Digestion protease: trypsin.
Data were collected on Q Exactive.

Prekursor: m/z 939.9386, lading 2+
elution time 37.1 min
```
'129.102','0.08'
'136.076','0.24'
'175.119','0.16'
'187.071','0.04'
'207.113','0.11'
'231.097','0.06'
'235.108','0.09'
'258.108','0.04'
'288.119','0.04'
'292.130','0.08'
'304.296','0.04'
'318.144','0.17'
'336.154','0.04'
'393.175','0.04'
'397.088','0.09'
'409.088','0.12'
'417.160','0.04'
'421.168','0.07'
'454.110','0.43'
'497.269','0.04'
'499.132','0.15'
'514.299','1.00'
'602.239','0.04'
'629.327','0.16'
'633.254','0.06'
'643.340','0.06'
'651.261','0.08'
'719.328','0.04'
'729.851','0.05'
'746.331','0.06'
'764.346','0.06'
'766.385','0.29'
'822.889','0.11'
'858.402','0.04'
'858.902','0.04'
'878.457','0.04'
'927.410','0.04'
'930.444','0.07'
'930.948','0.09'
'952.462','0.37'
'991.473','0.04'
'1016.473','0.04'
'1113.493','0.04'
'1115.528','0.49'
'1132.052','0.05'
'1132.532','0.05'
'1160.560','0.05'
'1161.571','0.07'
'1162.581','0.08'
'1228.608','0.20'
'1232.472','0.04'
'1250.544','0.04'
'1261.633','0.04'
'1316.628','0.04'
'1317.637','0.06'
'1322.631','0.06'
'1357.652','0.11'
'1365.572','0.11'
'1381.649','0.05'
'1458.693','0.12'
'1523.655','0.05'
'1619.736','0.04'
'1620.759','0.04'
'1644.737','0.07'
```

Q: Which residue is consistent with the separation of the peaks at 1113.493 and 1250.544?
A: The two peaks differ by 137.051; this matches histidine (H), residue mass 137.059.

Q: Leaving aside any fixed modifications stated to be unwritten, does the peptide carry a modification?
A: No.

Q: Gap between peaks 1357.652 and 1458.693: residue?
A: Observed difference: 101.041. Matching residue: threonine (T). Residue mass: 101.048.

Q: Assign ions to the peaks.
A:
y1+ 175.119
y4+ 514.299
y5+ 629.327
y6+ 766.385
y7+ 952.462
y8+ 1115.528
y9+ 1228.608
y10+ 1357.652
y11+ 1458.693
y11++ 729.851
y13++ 822.889
y14++ 858.402
b2+ 235.108
b3+ 292.130
b4+ 421.168
b6+ 651.261
b7+ 764.346
b8+ 927.410
b9+ 1113.493
b10+ 1250.544
b11+ 1365.572
y4-NH3+ 497.269
b6-H2O+ 633.254
b7-H2O+ 746.331
a2+ 207.113
a4+ 393.175
GE internal 187.071
ET internal 231.097
AGE internal 258.108
GET internal 288.119
GETE internal 417.160
YWHD internal 602.239
imm Y 136.076
y14++ M+1 858.902

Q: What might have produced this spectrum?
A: YAGETEIYWHDPIER
P(correct): 99%